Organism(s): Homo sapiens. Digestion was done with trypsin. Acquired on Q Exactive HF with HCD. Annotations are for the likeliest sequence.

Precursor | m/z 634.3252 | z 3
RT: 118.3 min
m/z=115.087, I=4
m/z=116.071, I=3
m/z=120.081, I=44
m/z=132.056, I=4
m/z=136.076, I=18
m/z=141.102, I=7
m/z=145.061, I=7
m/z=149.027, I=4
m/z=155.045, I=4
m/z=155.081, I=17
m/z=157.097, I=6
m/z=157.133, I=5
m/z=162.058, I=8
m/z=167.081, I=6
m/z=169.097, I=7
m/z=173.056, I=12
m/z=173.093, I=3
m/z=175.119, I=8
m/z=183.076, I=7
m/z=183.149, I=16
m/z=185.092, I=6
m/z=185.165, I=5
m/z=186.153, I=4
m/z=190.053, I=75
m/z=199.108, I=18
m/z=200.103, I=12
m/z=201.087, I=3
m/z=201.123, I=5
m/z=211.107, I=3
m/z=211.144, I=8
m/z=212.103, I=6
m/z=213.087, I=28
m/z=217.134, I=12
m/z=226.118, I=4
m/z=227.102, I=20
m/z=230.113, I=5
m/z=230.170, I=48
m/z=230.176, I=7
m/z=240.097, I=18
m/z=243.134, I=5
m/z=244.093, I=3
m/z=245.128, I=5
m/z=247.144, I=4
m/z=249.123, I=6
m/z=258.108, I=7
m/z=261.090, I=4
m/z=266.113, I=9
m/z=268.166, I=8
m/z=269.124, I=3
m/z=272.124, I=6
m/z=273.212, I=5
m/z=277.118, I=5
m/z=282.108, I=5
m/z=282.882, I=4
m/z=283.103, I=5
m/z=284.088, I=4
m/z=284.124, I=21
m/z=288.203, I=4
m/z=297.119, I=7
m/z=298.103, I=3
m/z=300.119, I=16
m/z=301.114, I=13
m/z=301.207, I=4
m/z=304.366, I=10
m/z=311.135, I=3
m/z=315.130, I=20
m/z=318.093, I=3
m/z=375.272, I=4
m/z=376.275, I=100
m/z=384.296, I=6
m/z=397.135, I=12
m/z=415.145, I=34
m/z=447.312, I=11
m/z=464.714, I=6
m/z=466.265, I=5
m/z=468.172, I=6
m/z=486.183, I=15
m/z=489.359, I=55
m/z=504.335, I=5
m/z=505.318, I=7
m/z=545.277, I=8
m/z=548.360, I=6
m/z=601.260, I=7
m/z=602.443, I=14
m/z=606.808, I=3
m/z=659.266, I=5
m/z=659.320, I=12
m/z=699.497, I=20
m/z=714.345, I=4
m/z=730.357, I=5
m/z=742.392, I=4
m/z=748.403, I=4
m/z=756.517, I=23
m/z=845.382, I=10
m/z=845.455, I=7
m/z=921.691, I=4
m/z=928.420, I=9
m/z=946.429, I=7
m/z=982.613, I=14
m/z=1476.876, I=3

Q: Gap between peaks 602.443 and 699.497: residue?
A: A residue mass of 97.053, that of proline (P), matches the observed gap of 97.054.

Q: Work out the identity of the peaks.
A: y1 +K[+229.1629] = 376.275, y2 +L = 489.359, y3 +L = 602.443, y4 +P = 699.497, y5 +G = 756.517, y7 +PE = 982.613, b1 +[+42.0106]-M[+15.9949] = 190.053, b2 +A = 261.090, a1 = 162.058, int GPL = 268.166, int PDS-H2O = 282.108, int APD = 284.124, int PDS = 300.119, int DSD = 318.093, int PDSD = 415.145, int PDSDPF = 659.266, Imm-F = 120.081, whole tag = 230.170

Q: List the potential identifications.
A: [+42.0106]-M[+15.9949]APDSDPFPEGPLLK[+229.1629]
Probability: 0.99
Could also be: nothing close

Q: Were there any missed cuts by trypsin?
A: None.